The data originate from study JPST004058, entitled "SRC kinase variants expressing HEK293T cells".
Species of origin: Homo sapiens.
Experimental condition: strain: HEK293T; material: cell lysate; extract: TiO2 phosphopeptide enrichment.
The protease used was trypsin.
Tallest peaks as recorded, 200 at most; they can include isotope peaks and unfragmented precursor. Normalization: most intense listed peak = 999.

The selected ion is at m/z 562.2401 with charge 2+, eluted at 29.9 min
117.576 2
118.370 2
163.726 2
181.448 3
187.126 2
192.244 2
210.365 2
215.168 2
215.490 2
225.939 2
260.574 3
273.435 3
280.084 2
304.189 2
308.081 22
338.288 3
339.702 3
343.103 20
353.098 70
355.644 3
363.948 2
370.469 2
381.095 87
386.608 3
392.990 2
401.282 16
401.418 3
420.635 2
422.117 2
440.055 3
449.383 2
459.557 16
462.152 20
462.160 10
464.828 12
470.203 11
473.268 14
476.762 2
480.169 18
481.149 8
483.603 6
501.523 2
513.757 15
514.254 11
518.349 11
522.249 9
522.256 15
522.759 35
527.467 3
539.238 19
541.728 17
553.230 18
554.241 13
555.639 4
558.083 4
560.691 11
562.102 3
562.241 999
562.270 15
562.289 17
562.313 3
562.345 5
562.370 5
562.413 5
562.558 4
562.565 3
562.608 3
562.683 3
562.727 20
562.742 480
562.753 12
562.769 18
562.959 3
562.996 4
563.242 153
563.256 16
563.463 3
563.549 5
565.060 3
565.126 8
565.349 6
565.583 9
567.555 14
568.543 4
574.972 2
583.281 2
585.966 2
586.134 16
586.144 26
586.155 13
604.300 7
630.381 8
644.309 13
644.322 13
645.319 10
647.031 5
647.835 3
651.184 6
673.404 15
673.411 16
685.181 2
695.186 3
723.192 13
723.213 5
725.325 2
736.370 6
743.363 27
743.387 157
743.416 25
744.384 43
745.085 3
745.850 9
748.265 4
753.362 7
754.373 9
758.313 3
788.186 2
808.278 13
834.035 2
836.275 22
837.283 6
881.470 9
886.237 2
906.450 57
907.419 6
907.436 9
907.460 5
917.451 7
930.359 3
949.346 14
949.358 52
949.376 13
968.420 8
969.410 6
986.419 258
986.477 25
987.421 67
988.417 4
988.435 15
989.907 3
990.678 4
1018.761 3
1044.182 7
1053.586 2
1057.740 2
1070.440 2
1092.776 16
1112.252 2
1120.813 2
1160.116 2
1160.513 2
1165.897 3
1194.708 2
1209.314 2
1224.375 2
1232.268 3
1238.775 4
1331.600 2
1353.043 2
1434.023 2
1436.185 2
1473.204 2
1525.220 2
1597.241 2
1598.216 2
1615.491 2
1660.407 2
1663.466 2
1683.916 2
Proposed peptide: HY[Phospho]VY[Phospho]IIR
Reliability: 99%
Alternative assignments: n/a
Modifications: phosphorylation on Y2 and phosphorylation on Y4
Theoretical neutral mass: 1122.4664 Da
Matched intensity: 53%
Backbone bonds with an ion: 6 of 6
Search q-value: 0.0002
Protein: SH3 and PX domain-containing protein 2B (SH3PXD2B, A1X283)
Location: 24-30
Species: Homo sapiens
Order not shown by the fragments: none
Marked peaks: int. Y[Phospho]V = 343.103, a2 = 353.098, b2 = 381.095, y3 = 401.282, b3-H2O = 462.152, int. Y[Phospho]II = 470.203, b3 = 480.169, precursor-H2O 2+ = 553.230, precursor 2+ = 562.241, int. Y[Phospho]VY[Phospho] = 586.134, y4 = 644.322, y4 M+1 = 645.319, b4 = 723.192, y5 = 743.387, a5 = 808.278, b5 = 836.275, b5 M+1 = 837.283, b6 = 949.358, y6 = 986.419, y6 M+1 = 987.421, y6 M+2 = 988.417